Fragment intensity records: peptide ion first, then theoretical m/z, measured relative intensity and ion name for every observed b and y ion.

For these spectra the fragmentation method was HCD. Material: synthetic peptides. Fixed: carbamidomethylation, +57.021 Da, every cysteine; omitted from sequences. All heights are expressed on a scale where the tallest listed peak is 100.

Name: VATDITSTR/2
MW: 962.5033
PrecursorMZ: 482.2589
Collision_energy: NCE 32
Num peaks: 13
171.113 42 b(2)
175.119 5 y(1)
272.160 5 b(3)
276.167 2 y(2)
289.169 2 y(5) 2+
363.199 15 y(3)
387.187 6 b(4)
397.206 2 y(7) 2+
464.246 63 y(4)
577.330 55 y(5)
692.357 45 y(6)
793.405 100 y(7)
864.442 43 y(8)

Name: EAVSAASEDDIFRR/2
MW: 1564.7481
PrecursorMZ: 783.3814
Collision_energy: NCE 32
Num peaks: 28
175.119 81 y(1)
201.087 100 b(2)
300.155 25 b(3)
331.220 5 y(2)
387.187 12 b(4)
458.225 15 b(5)
475.738 6 y(7) 2+
478.288 8 y(3)
519.254 12 y(8) 2+
529.262 15 b(6)
554.773 15 y(9) 2+
590.291 20 y(10) 2+
591.373 92 y(4)
616.294 6 b(7)
633.807 46 y(11) 2+
683.341 42 y(12) 2+
706.399 80 y(5)
718.860 67 y(13) 2+
745.336 3 b(8)
821.426 15 y(6)
860.363 9 b(9)
950.469 5 y(7)
975.390 10 b(10)
1037.501 14 y(8)
1108.538 14 y(9)
1179.575 8 y(10)
1266.607 18 y(11)
1391.644 21 b(13)

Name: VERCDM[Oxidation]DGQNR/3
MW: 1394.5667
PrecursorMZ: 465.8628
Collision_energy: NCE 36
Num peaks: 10
175.119 61 y(1)
289.162 38 y(2)
330.642 13 b(5) 2+
417.220 33 y(3)
474.242 100 y(4)
554.213 7 b(9) 2+
584.235 8 y(9) 2+
589.269 52 y(5)
648.756 8 y(10) 2+
660.277 47 b(5)

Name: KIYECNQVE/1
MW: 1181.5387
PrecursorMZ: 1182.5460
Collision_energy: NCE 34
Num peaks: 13
148.060 13 y(1)
242.186 15 b(2)
375.187 10 y(3)
405.250 29 b(3)
489.230 7 y(4)
534.292 61 b(4)
649.261 7 y(5)
694.323 70 b(5)
778.304 9 y(6)
808.366 76 b(6)
936.424 100 b(7)
941.367 13 y(7)
1035.493 93 b(8)

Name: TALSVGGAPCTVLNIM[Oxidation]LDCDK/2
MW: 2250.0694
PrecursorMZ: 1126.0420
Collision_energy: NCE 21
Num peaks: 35
173.092 2 b(2)
262.140 2 y(2)
286.176 4 b(3)
373.208 5 b(4)
422.170 6 y(3)
472.277 8 b(5)
529.298 3 b(6)
537.197 9 y(4)
586.320 5 b(7)
650.281 8 y(5)
657.357 40 b(8)
797.317 19 y(6)
797.867 12 y(13) 2+
833.386 1 y(14) 2+
861.897 2 y(15) 2+
890.407 13 y(16) 2+
910.401 8 y(7)
914.440 2 b(10)
939.942 12 y(17) 2+
983.458 18 y(18) 2+
1015.488 2 b(11)
1024.444 17 y(8)
1040.000 13 y(19) 2+
1114.556 7 b(12)
1137.528 19 y(9)
1227.640 7 b(13)
1236.596 5 y(10)
1337.644 4 y(11)
1341.683 2 b(14)
1454.767 8 b(15)
1497.675 2 y(12)
1594.727 100 y(13)
1665.765 5 y(14)
1722.786 9 y(15)
1779.807 19 y(16)

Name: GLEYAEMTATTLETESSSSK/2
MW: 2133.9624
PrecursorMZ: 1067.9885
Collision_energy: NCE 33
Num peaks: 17
147.113 4 y(1)
171.113 19 b(2)
234.145 5 y(2)
300.155 20 b(3)
321.177 3 y(3)
408.209 4 y(4)
495.241 16 y(5)
624.284 14 y(6)
725.331 24 y(7)
854.374 22 y(8)
967.458 20 y(9)
1068.505 100 y(10)
1169.553 30 y(11)
1240.590 24 y(12)
1341.638 23 y(13)
1472.678 16 y(14)
1601.721 5 y(15)

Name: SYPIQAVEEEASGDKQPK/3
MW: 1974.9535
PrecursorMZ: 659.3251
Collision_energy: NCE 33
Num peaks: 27
147.113 47 y(1)
244.166 96 y(2)
251.103 34 b(2)
336.687 8 y(6) 2+
348.155 10 b(3)
372.224 12 y(3)
380.203 17 y(7) 2+
415.722 20 y(8) 2+
480.243 10 y(9) 2+
500.319 34 y(4)
544.765 13 y(10) 2+
609.286 31 y(11) 2+
615.346 15 y(5)
672.367 30 y(6)
694.339 45 y(13) 2+
758.368 100 y(14) 2+
759.400 61 y(7)
759.404 61 b(7)
814.910 44 y(15) 2+
830.437 57 y(8)
863.436 66 y(16) 2+
959.479 32 y(9)
1088.522 50 y(10)
1217.564 53 y(11)
1217.568 53 b(11)
1316.633 26 y(12)
1387.670 27 y(13)

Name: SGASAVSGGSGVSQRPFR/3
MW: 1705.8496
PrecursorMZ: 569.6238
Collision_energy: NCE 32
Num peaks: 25
145.061 10 b(2)
175.119 3 y(1)
216.098 9 b(3)
303.130 3 b(4)
322.187 1 y(2)
374.167 6 b(5)
395.720 1 y(6) 2+
419.240 3 y(3)
445.254 1 y(7) 2+
473.235 2 b(6)
473.764 1 y(8) 2+
517.281 1 y(9) 2+
545.791 5 y(10) 2+
560.267 1 b(7)
574.302 27 y(11) 2+
617.818 100 y(12) 2+
667.352 59 y(13) 2+
702.871 28 y(14) 2+
746.387 31 y(15) 2+
781.905 4 y(16) 2+
790.432 1 y(6)
810.416 1 y(17) 2+
946.522 1 y(8)
1147.597 1 y(11)
1234.629 1 y(12)

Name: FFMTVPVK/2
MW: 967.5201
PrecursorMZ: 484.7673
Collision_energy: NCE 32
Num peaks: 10
147.113 18 y(1)
246.181 4 y(2)
295.144 21 b(2)
337.699 1 y(6) 2+
343.234 100 y(3)
442.302 9 y(4)
527.232 1 b(4)
543.350 17 y(5)
674.391 56 y(6)
821.459 17 y(7)

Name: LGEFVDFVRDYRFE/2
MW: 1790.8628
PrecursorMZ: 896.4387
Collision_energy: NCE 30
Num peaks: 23
148.060 3 y(1)
171.113 4 b(2)
295.129 5 y(2)
300.155 13 b(3)
447.224 6 b(4)
451.230 3 y(3)
546.292 3 b(5)
566.283 55 y(8) 2+
614.293 100 y(4)
623.796 2 y(9) 2+
661.319 4 b(6)
673.330 3 y(10) 2+
729.320 5 y(5)
746.865 15 y(11) 2+
749.378 17 b(12) 2+
808.388 2 b(7)
811.386 2 y(12) 2+
822.912 7 b(13) 2+
839.897 2 y(13) 2+
1063.557 2 b(9)
1131.558 3 y(8)
1178.584 52 b(10)
1246.585 1 y(9)

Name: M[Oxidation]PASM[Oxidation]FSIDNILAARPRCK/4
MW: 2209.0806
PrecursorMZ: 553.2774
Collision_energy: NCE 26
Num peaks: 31
147.113 1 y(1)
245.095 2 b(2)
316.133 1 b(3)
324.524 1 y(8) 3+
362.218 1 y(9) 3+
394.221 1 y(6) 2+
400.233 1 y(10) 3+
403.165 3 b(4)
429.740 6 y(7) 2+
438.575 2 y(11) 3+
476.270 6 y(12) 3+
486.282 33 y(8) 2+
505.280 2 y(13) 3+
542.824 9 y(9) 2+
550.200 22 b(5)
554.303 2 y(14) 3+
560.297 1 y(4)
599.846 28 y(10) 2+
603.315 1 y(15) 3+
632.326 1 y(16) 3+
656.005 1 y(17) 3+
657.359 100 y(11) 2+
688.356 3 y(18) 3+
697.268 14 b(6)
713.901 60 y(12) 2+
757.417 20 y(13) 2+
784.300 13 b(7)
830.951 4 y(14) 2+
897.384 1 b(8)
1012.411 2 b(9)
1126.454 2 b(10)